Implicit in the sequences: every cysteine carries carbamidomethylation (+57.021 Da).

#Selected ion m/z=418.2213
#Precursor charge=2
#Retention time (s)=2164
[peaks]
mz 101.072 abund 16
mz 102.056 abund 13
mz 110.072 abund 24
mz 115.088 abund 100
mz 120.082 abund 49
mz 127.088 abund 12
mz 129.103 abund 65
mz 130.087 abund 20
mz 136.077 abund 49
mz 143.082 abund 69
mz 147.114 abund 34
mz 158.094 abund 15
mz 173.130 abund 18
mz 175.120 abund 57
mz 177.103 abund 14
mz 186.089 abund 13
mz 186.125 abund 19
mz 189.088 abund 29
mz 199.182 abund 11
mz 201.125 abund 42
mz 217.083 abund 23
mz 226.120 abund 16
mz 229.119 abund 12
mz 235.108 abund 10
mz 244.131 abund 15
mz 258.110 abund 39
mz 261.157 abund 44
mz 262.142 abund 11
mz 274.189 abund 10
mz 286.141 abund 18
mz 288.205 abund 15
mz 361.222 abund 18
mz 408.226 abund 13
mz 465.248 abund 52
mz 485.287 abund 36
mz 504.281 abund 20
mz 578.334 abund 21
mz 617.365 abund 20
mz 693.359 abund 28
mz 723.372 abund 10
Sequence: AADIGFNK - 99%
PTMs: none | Monoisotopic mass: 834.4236 Da | Precursor mass error: +5.4 ppm | Bonds covered: 6 of 7 | Protein's organism: Candida albicans | Observed mass: 834.428 Da | Residues whose order the peaks leave open: none
What each peak is:
- a(2), 115.088
- F immonium, 120.082
- y(1)-H2O, 129.103
- y(1)-NH3, 130.087
- b(2), 143.082
- y(1), 147.114
- DI-CO internal, 201.125
- DI internal, 229.119
- y(2)-NH3, 244.131
- b(3), 258.110
- y(2), 261.157
- DIG internal, 286.141
- y(3), 408.226
- y(4), 465.248
- y(5), 578.334
- y(6), 693.359

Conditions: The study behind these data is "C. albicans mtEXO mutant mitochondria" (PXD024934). Sample species: Candida albicans. Recorded for this sample: material: isolated mitochondria; extract: FASP trypsin digest. Protein cleavage by trypsin. Spectra were acquired by HCD fragmentation; the instrument was LTQ Orbitrap Elite.